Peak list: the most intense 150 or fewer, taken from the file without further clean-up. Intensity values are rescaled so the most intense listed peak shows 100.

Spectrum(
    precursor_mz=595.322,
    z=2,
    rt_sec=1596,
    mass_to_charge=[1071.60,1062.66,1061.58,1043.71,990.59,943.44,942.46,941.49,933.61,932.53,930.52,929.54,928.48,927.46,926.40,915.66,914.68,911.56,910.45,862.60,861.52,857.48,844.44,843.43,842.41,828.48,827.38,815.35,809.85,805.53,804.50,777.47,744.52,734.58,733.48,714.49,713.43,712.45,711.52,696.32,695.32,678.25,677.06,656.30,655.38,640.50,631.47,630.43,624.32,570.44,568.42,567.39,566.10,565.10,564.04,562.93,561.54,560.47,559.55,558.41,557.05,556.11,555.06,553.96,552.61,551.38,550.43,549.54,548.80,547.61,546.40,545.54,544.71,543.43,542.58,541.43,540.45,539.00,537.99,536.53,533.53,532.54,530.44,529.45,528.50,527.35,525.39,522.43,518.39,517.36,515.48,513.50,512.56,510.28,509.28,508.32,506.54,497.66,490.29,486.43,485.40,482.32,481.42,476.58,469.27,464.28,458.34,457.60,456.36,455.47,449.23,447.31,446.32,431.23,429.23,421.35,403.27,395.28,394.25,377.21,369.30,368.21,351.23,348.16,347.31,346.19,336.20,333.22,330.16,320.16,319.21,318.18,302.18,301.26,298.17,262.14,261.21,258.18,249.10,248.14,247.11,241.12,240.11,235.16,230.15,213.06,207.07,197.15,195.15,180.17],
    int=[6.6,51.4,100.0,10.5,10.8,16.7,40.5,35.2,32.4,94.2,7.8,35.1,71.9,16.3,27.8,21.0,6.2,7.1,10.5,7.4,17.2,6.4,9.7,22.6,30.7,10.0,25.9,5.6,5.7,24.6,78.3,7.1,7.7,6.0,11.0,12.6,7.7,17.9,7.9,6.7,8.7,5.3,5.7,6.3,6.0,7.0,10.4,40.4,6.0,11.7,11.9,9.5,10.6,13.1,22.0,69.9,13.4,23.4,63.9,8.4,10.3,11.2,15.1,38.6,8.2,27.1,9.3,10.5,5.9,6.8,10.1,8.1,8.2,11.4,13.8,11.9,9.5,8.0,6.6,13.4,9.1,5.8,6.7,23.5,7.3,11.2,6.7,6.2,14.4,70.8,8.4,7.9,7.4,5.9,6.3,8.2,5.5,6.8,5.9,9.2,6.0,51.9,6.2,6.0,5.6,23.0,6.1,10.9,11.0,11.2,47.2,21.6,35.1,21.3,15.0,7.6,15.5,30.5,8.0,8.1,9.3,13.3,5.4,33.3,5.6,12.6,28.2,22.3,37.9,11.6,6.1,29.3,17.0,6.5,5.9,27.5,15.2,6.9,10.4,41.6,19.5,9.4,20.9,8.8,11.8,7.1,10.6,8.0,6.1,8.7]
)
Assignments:
333.22 y_3 +GTR
446.32 y_4 +L
517.36 y_5 +A
630.43 y_6 +L
804.50 y_7 +C[Propionamide]
932.53 y_8 +Q
1061.58 y_9 +E
744.52 b_6
857.48 b_7 +L
240.11 b_2-H2O
368.21 b_3-H2O
655.38 b_5-H2O
656.30 b_5-NH3
230.15 a_2
518.39 y_5 13C
631.47 y_6 13C
805.53 y_7 13C
933.61 y_8 13C
1062.66 y_9 13C
Likeliest peptide: KEQC[Propionamide]LALGTR
Probability correct: 0.75
Lower-ranked matches: another sequence or form (0.25)

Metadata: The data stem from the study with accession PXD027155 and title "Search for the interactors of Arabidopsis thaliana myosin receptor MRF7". Taxonomy: Arabidopsis thaliana. Experimental condition: strain: Col-0; material: whole seedlings; genotype: overexpression of GFP-MRF7; treatment: GFP-Trap pull-down; time: 2 weeks; medium: half-strength MS agar; extract: GFP-Trap co-immunoprecipitate, in-gel trypsin digest. Protease used: trypsin. Tandem mass spectra were obtained on LTQ Orbitrap Velos by means of CID fragmentation. Fragment masses are of low resolution, good to about 0.5 m/z.